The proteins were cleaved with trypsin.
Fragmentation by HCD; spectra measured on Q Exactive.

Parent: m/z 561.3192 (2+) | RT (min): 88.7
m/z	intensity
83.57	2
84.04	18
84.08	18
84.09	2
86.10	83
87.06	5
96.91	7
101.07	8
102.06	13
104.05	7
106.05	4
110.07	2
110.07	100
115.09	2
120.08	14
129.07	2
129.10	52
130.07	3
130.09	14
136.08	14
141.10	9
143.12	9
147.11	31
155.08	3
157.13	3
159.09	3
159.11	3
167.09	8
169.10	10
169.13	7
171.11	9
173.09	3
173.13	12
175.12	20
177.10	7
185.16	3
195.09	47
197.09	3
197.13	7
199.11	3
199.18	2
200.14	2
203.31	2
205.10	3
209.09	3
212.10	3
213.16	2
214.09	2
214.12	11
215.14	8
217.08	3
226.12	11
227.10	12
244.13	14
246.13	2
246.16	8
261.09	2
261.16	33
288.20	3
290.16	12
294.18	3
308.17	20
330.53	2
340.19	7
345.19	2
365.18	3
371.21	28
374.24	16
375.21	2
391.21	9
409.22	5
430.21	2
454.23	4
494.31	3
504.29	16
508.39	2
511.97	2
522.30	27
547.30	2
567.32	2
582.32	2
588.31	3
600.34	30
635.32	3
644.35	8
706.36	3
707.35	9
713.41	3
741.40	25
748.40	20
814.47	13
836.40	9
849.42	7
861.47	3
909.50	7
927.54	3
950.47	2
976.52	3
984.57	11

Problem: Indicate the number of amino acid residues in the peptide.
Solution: Peptide length = 10 residues.

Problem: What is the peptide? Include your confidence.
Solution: HGITLPEINK, confident, 99%

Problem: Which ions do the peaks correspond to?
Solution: 84.04 is E-H2O immonium; 84.08 is K-NH3 immonium; 86.10 is L/I immonium; 87.06 is N immonium; 102.06 is E immonium; 110.07 is H immonium; 129.10 is y1-H2O; 130.09 is y1-NH3; 143.12 is GI-CO internal; 147.11 is y1; 167.09 is a2; 171.11 is GI internal; 195.09 is b2; 197.13 is IT-H2O internal; 199.11 is PE-CO internal; 209.09 is PE-H2O internal; 215.14 is IT internal; 227.10 is PE internal; 244.13 is y2-NH3; 261.16 is y2; 290.16 is b3-H2O; 308.17 is b3; 340.19 is LPE internal; 374.24 is y3; 391.21 is b4-H2O; 409.22 is b4; 454.23 is PEIN internal; 494.31 is a5; 504.29 is b5-H2O; 522.30 is b5; 582.32 is y5-H2O; 600.34 is y5; 748.40 is b7; 814.47 is y7; 927.54 is y8; 984.57 is y9

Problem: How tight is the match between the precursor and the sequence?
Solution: Computed m/z 561.3193, giving -0.2 ppm error.

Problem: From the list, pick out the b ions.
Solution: b2, b3, b4, b5 and b7.

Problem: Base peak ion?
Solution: The ion H immonium accounts for m/z 110.07: the immonium ion of histidine.

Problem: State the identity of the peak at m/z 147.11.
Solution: m/z 147.11 = y1; the last residue (K), charge 1+.